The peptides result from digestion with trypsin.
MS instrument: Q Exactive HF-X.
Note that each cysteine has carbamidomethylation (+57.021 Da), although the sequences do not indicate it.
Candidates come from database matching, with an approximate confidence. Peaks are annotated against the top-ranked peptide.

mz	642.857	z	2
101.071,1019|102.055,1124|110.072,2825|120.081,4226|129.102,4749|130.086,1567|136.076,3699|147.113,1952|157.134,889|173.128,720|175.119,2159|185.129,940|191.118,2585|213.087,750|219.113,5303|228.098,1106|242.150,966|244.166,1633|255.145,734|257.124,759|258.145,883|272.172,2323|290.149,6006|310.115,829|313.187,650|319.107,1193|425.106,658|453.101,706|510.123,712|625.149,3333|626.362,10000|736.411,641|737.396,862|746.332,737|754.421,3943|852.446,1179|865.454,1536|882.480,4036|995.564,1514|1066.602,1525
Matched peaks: 175.119 = y1; 272.172 = y2; 626.362 = y6; 754.421 = y7; 882.480 = y8; 995.564 = y9; 1066.602 = y10; 219.113 = b2; 290.149 = b3; 255.145 = y2-17; 736.411 = y7-18; 737.396 = y7-17; 865.454 = y8-17; 191.118 = a2; 157.134 = internal-AL-28; 185.129 = internal-AL; 242.150 = internal-LQ; 257.124 = internal-QQ; 258.145 = internal-ASV; 313.187 = internal-ALQ; 101.071 = imm Q; 120.081 = imm F
Putative peptide: AFALQQPASVPR [0.99]
Share of listed intensity explained: 64%; Backbone bonds with an ion: 7 of 11